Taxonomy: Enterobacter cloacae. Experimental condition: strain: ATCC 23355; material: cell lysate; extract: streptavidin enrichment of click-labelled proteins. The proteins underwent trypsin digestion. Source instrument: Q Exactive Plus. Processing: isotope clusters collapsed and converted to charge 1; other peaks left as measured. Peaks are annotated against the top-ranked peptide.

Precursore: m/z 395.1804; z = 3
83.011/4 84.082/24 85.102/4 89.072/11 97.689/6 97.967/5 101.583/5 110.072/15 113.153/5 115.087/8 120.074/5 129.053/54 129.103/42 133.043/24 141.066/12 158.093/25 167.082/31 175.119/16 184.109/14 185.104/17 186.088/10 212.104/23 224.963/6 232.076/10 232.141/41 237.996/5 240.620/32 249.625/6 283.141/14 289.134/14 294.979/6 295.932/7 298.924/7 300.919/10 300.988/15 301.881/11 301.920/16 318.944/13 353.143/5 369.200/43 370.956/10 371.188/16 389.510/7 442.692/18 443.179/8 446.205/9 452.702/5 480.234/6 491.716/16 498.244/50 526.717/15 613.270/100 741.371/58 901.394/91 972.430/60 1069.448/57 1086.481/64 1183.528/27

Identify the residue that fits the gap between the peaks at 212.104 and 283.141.
Here the gap is 71.037, a match for alanine (A) with its residue mass of 71.037.

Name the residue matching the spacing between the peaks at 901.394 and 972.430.
Between the peaks lies a gap of 71.036, matching alanine (A), for which the residue mass is 71.037.

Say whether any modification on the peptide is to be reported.
Yep: carbamidomethylation on C4.

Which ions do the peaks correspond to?
84.08	imm(K-NH3)
110.07	imm(H)
133.04	imm(C(cam))
158.09	y1-NH3
175.12	y1
184.11	a2
185.10	y3 2+
186.09	internal NA
212.10	b2
232.08	internal AC(cam)
232.14	y2
240.62	y4-H2O 2+
249.63	y4 2+
283.14	b3
289.13	internal C(cam)K
369.20	y3
371.19	y6 2+
389.51	parent-NH3 3+
442.69	y7-NH3 2+
443.18	b4
480.23	y4-H2O
498.24	y4
613.27	y5
741.37	y6
901.39	y7
972.43	y8
1069.45	y9-NH3
1086.48	y9
1183.53	parent

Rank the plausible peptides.
* PNAC(cam)KDEHGR | high

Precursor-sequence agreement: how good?
Error -0.5 ppm vs. calculated m/z 395.1806.

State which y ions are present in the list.
y1, y2, y3, y4, y5, y6, y7, y8 and y9.

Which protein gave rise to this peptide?
Inosine-5'-monophosphate dehydrogenase (guaB, A0A330EP11), residues 208 to 217.